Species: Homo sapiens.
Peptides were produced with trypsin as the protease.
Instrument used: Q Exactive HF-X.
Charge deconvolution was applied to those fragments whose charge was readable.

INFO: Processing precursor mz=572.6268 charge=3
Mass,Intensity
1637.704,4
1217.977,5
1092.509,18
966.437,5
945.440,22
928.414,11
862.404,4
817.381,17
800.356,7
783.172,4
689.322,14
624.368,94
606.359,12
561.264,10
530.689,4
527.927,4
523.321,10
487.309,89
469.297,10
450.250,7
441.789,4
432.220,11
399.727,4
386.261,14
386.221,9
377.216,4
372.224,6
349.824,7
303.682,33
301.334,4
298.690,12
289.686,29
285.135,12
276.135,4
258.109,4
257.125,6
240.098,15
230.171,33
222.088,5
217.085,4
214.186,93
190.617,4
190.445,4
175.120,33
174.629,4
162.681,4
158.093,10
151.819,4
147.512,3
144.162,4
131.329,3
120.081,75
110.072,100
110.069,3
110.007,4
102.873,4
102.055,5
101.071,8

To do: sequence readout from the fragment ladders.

In neutral form, the 3+ precursor at m/z 572.6268 has a mass of 1714.859 Da.

In the y series, reading runs from the C-terminus and begins at water plus a proton (19.018):
y1 175.120: +156.102 = R
y3 432.220: +257.100 = a gap (could be A + W, or C(+57.02) + P, or E + Q, in either order)
y4 561.264: +129.044 = E
y5 689.322: +128.058 = Q
y6 817.381: +128.059 = Q
y7 945.440: +128.059 = Q
y8 1092.509: +147.069 = F
Last y ion to whole peptide (MH+): 623.36 = unidentified residues

b fragments, read from the N-terminus, starting with one proton (1.007):
b2 487.309: +486.302 = a gap (could be E + K(+229.16), in either order)
b3 624.368: +137.059 = H

The steps fix {486.302}HFQQQE{257.100}R, where a mass stands for residues that they leave open.

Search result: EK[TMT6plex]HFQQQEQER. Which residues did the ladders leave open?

EK[TMT6plex] accounts for the 486.302 gap (calc. 486.300).
QE accounts for the 257.100 gap (calc. 257.101).
The whole peptide comes to 1714.859 Da, against 1714.859 measured.

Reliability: very strong, 99%
Explained peaks: 110.07 = immonium H, 624.37 = b3, 487.31 = b2, 120.08 = immonium F, 175.12 = y1, 303.68 = b3-H2O++, 230.17 = whole tag, 945.44 = y7, 1092.51 = y8, 817.38 = y6, 240.10 = internal QE-H2O, 689.32 = y5, 606.36 = b3-H2O, 285.14 = internal HF, 432.22 = y3, 928.41 = y7-NH3, 469.30 = b2-H2O, 561.26 = y4, 158.09 = y1-NH3, 386.22 = b4++, 101.07 = immonium Q, 450.25 = b5++, 800.36 = y6-NH3, 257.13 = internal QQ, 102.06 = a1, 258.11 = internal QE, 276.14 = internal FQ, 377.22 = b4-H2O++